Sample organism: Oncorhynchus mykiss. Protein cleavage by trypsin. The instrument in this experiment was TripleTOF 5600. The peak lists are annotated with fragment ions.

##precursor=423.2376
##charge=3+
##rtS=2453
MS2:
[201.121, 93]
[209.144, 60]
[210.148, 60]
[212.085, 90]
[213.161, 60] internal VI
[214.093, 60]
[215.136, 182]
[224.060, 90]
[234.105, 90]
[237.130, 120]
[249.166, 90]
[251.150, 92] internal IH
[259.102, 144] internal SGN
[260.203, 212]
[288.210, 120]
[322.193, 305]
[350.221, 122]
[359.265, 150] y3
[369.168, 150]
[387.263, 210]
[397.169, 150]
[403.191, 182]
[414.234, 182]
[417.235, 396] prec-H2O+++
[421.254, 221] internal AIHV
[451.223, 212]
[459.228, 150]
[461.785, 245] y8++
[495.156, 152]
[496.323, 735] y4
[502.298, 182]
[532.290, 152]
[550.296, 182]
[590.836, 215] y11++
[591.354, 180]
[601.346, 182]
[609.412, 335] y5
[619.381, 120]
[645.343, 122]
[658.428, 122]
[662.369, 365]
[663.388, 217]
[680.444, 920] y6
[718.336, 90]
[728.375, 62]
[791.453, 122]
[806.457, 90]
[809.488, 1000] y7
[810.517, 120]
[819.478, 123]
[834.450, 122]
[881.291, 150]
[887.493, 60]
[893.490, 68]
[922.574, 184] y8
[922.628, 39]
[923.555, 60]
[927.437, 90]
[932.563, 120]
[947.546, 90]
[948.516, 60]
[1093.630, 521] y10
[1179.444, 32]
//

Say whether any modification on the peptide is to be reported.
No reportable modification.

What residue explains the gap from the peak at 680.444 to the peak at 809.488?
The separation is 129.044, consistent with glutamate (E) at residue mass 129.043.

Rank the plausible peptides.
SSGNLEAIHVIK (99%)

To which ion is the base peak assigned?
At m/z 809.488: y7, corresponding to the last 7 residues (EAIHVIK), charge 1+.

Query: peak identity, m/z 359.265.
It is y3 at m/z 359.265: the last 3 residues (VIK), charge 1+.

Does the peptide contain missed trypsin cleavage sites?
None present.